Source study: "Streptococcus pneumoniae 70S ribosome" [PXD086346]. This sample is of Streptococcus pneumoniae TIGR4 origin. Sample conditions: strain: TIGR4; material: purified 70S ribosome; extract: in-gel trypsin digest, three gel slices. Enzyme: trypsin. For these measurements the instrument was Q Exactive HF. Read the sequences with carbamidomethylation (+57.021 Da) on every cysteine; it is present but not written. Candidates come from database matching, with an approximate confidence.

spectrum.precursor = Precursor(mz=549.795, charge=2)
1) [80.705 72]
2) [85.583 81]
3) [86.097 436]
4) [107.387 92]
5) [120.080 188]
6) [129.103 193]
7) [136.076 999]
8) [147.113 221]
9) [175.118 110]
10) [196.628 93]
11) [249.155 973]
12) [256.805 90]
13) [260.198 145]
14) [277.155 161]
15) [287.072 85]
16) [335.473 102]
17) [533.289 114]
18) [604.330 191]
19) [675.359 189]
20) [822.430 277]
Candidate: YIFAASGELK (0.99)
Formula: C52H79N11O15
Theoretical neutral mass: 1097.5757 Da
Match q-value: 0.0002
Observed mass: 1097.575 Da
Residues whose order the peaks leave open: Y1-I2, S6-E8
Assignments:
1) [80.705 72] = n/a
2) [85.583 81] = n/a
3) [86.097 436] = Imm-L/I
4) [107.387 92] = n/a
5) [120.080 188] = Imm-F
6) [129.103 193] = y1-H2O
7) [136.076 999] = Imm-Y
8) [147.113 221] = y1
9) [175.118 110] = n/a
10) [196.628 93] = n/a
11) [249.155 973] = a2
12) [256.805 90] = n/a
13) [260.198 145] = y2
14) [277.155 161] = b2
15) [287.072 85] = n/a
16) [335.473 102] = n/a
17) [533.289 114] = y5
18) [604.330 191] = y6
19) [675.359 189] = y7
20) [822.430 277] = y8